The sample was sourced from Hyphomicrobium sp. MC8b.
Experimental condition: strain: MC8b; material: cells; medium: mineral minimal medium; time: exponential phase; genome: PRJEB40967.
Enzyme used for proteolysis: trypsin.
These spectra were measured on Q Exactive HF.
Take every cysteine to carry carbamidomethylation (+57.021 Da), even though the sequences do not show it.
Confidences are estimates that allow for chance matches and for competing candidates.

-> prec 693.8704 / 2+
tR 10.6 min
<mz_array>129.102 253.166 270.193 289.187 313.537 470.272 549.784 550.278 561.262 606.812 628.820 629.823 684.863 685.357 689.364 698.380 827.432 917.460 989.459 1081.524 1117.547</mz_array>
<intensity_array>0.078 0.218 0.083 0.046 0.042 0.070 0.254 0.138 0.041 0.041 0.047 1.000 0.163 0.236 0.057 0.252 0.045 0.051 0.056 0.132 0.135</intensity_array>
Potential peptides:
#1 LRAEVEERDAAK	fairly high
Mods: none
Precursor mass error: -0.0 ppm
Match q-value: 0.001
Protein: Secretion protein HlyD (HYPDE_38138, N0B6R3)
Location: 268-279
Observed mass: 1385.726 Da
Assigned peaks: y1-H2O at 129.102 | b2-NH3 at 253.166 | b2 at 270.193 | y3 at 289.187 | b4 at 470.272 | b9++ at 549.784 | y10-H2O++ at 550.278 | y11-NH3++ at 628.820 | prec-H2O++ at 684.863 | prec-NH3++ at 685.357 | y6 at 689.364 | b6 at 698.380 | b7 at 827.432 | y8 at 917.460 | b9-NH3 at 1081.524 | y10 at 1117.547